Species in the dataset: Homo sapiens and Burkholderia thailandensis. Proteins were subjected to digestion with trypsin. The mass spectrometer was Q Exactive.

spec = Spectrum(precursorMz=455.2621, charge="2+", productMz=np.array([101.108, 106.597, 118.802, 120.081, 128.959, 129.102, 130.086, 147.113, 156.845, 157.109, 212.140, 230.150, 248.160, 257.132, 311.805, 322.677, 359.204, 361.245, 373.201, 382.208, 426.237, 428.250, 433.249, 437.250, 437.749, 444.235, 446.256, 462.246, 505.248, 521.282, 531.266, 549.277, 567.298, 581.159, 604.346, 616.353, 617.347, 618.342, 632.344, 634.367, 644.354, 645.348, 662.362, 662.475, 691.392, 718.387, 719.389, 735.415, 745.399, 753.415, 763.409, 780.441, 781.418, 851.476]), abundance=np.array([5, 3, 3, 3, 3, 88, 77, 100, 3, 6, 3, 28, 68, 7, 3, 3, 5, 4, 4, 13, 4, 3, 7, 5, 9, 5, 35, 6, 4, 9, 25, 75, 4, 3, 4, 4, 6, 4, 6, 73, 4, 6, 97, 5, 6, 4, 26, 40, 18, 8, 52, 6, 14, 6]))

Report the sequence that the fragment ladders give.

Precursor m/z = 455.2621, charge = 2+, neutral mass = 908.510 Da.

From a start of water plus a proton (19.018), the y ions read from the C-terminal end:
y1 147.113: +128.095 = K
y2 248.160: +101.047 = T
y3 361.245: +113.085 = L/I
y(n) 753.415: +392.170 = an unread stretch
From the last y ion to the intact peptide (MH+): 156.10 = R

b ladder as read from the N-terminus, with a proton (1.007) as the base:
b(n) 462.246: +461.239 = an unread stretch
b(n) 549.277: +87.031 = S
b(n) 662.362: +113.085 = L/I
b(n) 763.409: +101.047 = T
Delta mass, final b ion to full peptide (MH+ minus water): 128.10 = K

Across the two ladders, b 462.246 to the complement of y 753.415: 305.14 = an unread stretch

These steps get as far as R{305.14}SLTK, leaving the gaps open. L = Leu or Ile.

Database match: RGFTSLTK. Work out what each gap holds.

Gap 305.14 -> GFT (305.138)
Peptide mass: 908.508 Da (calculated).

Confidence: 0.99
Labelled peaks: y1 = 147.113, b6 = 662.362, y1-H2O = 129.102, y1-NH3 = 130.086, b5 = 549.277, a6 = 634.367, y2 = 248.160, b7 = 763.409, a7 = 735.415, parent-H2O++ = 446.256, y2-H2O = 230.150, b5-H2O = 531.266, b7-H2O = 745.399, b7++ = 382.208, a5 = 521.282, y7 = 753.415, b4 = 462.246, imm K = 101.108, b4-H2O = 444.235, b7-H2O++ = 373.201, b6-H2O = 644.354, y3 = 361.245, b6-H2O++ = 322.677, imm F = 120.081